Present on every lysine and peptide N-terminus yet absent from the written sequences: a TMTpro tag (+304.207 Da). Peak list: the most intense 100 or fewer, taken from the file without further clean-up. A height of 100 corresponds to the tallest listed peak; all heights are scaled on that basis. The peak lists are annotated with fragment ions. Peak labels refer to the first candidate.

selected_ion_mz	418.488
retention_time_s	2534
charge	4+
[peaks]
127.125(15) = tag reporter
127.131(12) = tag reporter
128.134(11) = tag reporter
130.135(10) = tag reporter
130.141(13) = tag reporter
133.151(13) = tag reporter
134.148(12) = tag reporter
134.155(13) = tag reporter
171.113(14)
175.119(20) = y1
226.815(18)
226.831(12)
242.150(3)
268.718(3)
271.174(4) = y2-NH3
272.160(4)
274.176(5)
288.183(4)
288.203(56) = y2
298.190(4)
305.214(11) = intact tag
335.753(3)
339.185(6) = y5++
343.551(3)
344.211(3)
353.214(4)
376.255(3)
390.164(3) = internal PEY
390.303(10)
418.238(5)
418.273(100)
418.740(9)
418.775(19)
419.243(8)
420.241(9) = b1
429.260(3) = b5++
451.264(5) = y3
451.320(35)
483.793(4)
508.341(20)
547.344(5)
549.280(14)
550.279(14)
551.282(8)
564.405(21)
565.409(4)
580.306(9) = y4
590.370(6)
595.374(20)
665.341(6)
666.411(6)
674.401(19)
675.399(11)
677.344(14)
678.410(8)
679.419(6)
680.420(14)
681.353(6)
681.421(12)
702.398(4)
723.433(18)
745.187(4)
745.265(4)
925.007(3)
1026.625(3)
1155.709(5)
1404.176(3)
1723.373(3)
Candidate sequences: {"DLRPAHPEYIR": "99%"}
Formula: C69[13C]7H120N20[15N]2O20
Calculated mass: 1669.9225 Da
Matched intensity: 30%
Bond coverage: 7 of 10
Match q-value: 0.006
Measured neutral mass: 1669.923 Da
Order taken from the database: L2-A5

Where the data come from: Proteins were digested with trypsin. Mass spectrometer: Orbitrap Fusion Lumos.